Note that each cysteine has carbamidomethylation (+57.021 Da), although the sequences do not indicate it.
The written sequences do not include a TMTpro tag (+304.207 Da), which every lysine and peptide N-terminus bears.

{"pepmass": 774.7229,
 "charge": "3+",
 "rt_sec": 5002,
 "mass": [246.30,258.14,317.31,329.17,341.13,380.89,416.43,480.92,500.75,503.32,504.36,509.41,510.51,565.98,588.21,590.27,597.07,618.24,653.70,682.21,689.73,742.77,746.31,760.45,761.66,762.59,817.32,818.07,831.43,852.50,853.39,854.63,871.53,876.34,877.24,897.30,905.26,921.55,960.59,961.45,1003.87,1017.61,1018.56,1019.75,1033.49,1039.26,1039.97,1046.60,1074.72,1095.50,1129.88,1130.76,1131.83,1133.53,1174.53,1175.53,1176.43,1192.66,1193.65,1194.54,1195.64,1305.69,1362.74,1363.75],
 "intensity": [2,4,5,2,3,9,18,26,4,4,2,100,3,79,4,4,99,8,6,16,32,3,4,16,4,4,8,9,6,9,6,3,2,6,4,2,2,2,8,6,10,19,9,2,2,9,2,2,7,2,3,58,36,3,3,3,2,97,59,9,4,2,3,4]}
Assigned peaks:
- y2, 246.30
- y3, 317.31
- b5^2, 380.89
- b6^2, 416.43
- b7^2, 480.92
- y5, 503.32
- b8^2, 509.41
- b9^2, 565.98
- y11^2, 597.07
- y6, 618.24
- y12^2, 653.70
- y13^2, 682.21
- b5, 760.45
- y16^2 or b13^2, 817.32
- y8, 852.50
- y8 M+1, 853.39
- b7, 960.59
- b7 M+1, 961.45
- b17^2, 1003.87
- b8, 1017.61
- b8 M+1, 1018.56
- b18^2, 1039.26
- b19^2, 1074.72
- y10, 1095.50
- b9, 1130.76
- b9 M+1, 1131.83
- y11, 1192.66
- y11 M+1, 1193.65
- y12, 1305.69
- y13, 1362.74
Ranking:
1) S[Formyl]LGVAAEGLPDQYADGEAAR (confidence 85%)
Modified residues: formylation on S1
Chemical formula: C93[13C]7H157N25[15N]2O36
Theoretical neutral mass: 2321.1460 Da
Precursor error: +0.4 ppm
Explained intensity: 83%
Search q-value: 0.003
Stretches of unproven order: S1-A5, D11-Q12, Y13-A14, G16-E17

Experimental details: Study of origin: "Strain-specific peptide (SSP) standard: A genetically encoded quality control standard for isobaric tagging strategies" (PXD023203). The sample was prepared from Mus musculus. Conditions of this sample: material: liver; mixed channels: liver from 8 mouse strains (129S1/SvImJ, A/J, C57BL/6J, CAST/EiJ, NOD/ShiLtJ, NZO/HlLtJ, PWK/PhJ, WSB/EiJ). Proteins were cut into peptides with trypsin. The mass spectrometer used was Orbitrap Eclipse, with CID as the fragmentation method. MS2 resolution: low (0.5 m/z tolerance).